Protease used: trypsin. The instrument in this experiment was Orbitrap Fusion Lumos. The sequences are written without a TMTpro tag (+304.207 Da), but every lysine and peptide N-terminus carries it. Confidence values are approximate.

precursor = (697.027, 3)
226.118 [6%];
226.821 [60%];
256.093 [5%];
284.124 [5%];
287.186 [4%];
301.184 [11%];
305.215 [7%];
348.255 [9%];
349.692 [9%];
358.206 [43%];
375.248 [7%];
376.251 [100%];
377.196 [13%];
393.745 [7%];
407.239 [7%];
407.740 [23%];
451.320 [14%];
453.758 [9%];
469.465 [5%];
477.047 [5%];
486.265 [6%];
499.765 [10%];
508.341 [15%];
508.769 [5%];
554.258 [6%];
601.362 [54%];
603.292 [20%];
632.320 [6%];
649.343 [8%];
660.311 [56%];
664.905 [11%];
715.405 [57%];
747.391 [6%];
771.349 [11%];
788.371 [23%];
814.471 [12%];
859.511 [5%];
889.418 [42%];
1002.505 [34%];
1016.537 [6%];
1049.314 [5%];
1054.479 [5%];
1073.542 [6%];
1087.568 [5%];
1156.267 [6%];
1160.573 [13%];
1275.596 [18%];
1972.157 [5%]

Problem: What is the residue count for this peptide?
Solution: 17 residues long.

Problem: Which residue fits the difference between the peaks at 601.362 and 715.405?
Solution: Gap: 114.043 | Match: asparagine (N) | Residue mass: 114.043

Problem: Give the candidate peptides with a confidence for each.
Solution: APQNVDSALTQGPEMAR
Confidence: very strong, 99%

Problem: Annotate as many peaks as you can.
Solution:
226.118 PQ internal
284.124 GPE internal
305.215 tag ion
348.255 a1
376.251 b1
377.196 y3
554.258 PQNVD internal
601.362 b3
603.292 y5
660.311 y6
715.405 b4
771.349 y7-NH3
788.371 y7
814.471 b5
889.418 y8
1002.505 y9
1016.537 b7
1073.542 y10
1087.568 b8
1160.573 y11
1275.596 y12

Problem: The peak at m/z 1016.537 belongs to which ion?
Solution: Identity of m/z 1016.537: b7 - the first 7 residues (APQNVDS), charge 1+.

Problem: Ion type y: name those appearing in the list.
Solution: y3, y5, y6, y7, y8, y9, y10, y11 and y12.

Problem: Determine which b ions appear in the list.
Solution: b1, b3, b4, b5, b7 and b8.

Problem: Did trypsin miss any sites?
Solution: Count: 0.